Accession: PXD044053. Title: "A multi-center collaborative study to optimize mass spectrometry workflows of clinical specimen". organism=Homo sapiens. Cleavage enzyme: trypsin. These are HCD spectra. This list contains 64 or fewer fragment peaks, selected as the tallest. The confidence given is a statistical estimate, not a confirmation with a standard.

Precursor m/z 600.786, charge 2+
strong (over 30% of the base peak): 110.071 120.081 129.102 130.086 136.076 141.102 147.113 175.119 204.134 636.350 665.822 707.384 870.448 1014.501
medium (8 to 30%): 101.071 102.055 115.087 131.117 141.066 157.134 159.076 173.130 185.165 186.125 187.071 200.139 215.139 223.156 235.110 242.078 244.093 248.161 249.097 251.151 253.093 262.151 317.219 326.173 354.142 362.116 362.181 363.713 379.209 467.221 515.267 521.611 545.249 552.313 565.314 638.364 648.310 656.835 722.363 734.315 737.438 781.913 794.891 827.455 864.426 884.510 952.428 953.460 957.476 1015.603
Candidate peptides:
1. ADGSYAAW(+3.99)LSR, probability 90%
Mods: oxidation to kynurenine on W8
Molecular formula: C52H77N15O18
Matched intensity: 25%
Residues the ladder does not order: A1-D2, W8-L9
Ion assignments: 707.38 [y_6] | 136.08 [immonium Y] | 870.45 [y_7] | 636.35 [y_5] | 1014.50 [y_9] | 175.12 [y_1] | 565.31 [y_4] | 187.07 [b_2] | 244.09 [b_3] | 159.08 [a_2] | 262.15 [y_2] | 957.48 [y_8]